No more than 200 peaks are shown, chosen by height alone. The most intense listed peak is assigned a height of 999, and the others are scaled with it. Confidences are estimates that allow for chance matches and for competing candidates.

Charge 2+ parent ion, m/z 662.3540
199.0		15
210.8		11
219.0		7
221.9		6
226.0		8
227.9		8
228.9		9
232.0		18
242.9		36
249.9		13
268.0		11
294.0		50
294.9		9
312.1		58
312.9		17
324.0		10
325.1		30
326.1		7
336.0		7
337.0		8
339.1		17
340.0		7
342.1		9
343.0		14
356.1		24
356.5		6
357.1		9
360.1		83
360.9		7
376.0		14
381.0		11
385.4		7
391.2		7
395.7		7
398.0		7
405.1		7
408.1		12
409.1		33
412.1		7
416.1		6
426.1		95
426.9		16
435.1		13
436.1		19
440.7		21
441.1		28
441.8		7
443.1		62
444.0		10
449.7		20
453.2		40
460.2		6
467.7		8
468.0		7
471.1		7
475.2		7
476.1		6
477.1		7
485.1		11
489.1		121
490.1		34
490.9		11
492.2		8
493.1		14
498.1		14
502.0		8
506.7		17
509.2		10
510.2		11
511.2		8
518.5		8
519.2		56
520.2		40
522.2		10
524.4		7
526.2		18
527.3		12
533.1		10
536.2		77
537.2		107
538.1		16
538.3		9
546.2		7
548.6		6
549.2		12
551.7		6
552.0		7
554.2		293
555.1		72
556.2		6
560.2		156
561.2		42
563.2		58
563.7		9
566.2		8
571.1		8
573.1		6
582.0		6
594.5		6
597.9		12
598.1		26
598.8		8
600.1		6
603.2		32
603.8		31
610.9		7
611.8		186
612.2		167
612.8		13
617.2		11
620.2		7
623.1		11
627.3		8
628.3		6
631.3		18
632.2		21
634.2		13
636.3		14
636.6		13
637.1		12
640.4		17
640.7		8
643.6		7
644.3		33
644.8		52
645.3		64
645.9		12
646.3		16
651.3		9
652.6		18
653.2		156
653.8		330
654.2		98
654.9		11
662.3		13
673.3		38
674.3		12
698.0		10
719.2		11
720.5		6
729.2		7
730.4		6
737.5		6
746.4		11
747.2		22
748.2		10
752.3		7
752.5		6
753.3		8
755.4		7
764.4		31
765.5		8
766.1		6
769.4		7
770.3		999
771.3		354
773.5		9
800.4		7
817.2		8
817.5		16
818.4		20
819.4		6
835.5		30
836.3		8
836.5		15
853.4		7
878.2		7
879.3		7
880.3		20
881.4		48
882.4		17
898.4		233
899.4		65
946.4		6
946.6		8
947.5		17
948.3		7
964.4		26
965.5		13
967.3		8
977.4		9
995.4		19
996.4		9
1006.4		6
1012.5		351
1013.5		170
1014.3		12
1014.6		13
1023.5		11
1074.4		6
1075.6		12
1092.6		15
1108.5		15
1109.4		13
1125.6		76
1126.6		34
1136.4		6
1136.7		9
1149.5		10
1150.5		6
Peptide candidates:
* TPINQPIAEQGR	99%
PTMs: none | Chemical formula: C56H94N18O19 | Backbone bonds with an ion: 9 of 11 | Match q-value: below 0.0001 | Neutral mass: 1322.693 Da
Annotated peaks: 770.3 is y7; 771.3 is y7 iso1; 1012.5 is y9; 653.8 is prec-H2O 2+; 554.2 is b5; 898.4 is y8; 611.8 is y11 2+; 1013.5 is y9 iso1; 560.2 is y5; 489.1 is y4; 537.2 is b5-NH3; 426.1 is b4; 360.1 is y3; 536.2 is b5-H2O; 1125.6 is y10; 555.1 is b5 iso1; 899.4 is y8 iso1; 312.1 is b3; 563.2 is y10 2+; 294.0 is b3-H2O; 881.4 is y8-NH3; 561.2 is y5 iso1; 673.3 is y6; 1126.6 is y10 iso1; 490.1 is y4 iso1; 409.1 is b4-NH3; 764.4 is b7; 835.5 is b8; 964.4 is b9; 747.2 is b7-NH3; 818.4 is b8-NH3; 882.4 is y8-NH3 iso1; 538.1 is b5-NH3 iso1; 426.9 is b4 iso1; 965.5 is b9 iso1; 674.3 is y6 iso1; 748.2 is b7-NH3 iso1; 765.5 is b7 iso1; 360.9 is y3 iso1; 819.4 is b8-NH3 iso1

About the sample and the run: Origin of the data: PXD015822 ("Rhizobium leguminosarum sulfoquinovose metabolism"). Taxon: Rhizobium cf. leguminosarum. The study examines how Rhizobium leguminosarum metabolises sulfoquinovose by comparing whole-cell proteomes of cultures grown with and without sulfoquinovose. Five biological replicates per growth condition were analysed by label-free quantification. Conditions of this sample: material: whole cell lysate; treatment: sulfoquinovose. The digesting enzyme was trypsin. The peptide ions were fragmented by CID; the mass spectrometer was LTQ Orbitrap Elite. Fragments were measured at unit resolution, so match them within 0.5 m/z.